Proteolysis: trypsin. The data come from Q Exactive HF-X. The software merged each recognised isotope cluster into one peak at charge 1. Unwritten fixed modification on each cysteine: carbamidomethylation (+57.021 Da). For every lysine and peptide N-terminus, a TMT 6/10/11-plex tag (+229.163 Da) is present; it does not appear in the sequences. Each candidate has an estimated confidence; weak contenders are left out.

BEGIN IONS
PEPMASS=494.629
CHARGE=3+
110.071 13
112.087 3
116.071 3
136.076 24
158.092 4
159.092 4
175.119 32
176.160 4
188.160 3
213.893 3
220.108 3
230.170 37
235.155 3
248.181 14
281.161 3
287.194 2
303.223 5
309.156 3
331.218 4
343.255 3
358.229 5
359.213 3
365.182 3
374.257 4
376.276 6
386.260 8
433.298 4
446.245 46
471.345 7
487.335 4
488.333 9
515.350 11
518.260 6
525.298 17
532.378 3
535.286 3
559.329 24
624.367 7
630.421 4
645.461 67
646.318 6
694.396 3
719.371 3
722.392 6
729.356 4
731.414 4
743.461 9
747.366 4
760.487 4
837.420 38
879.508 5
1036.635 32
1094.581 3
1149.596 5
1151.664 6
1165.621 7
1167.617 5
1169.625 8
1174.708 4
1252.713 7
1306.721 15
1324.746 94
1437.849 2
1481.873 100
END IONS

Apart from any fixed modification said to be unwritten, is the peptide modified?
None.

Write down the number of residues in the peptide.
8 residues.

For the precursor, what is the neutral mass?
In daltons, 1480.865, from (m/z − 1.00728) × 3.

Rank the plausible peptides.
TDLYDIKR
Confidence: 99%
Alternatives: nothing close

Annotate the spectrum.
175.119 -> y1, 532.378 -> y2, 645.461 -> y3, 760.487 -> y4, 1036.635 -> y6, 1151.664 -> y7, 331.218 -> b1, 446.245 -> b2, 559.329 -> b3, 722.392 -> b4, 837.420 -> b5, 158.092 -> y1-NH3, 515.350 -> y2-NH3, 743.461 -> y4-NH3, 303.223 -> a1, 694.396 -> a4, 1481.873 -> prec, 112.087 -> Imm-R-NH3, 136.076 -> Imm-Y, 230.170 -> tag ion

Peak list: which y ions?
y1, y2, y3, y4, y6 and y7.

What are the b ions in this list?
b1, b2, b3, b4 and b5.

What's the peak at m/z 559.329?
m/z 559.329 = b3; the first 3 residues (TDL), charge 1+.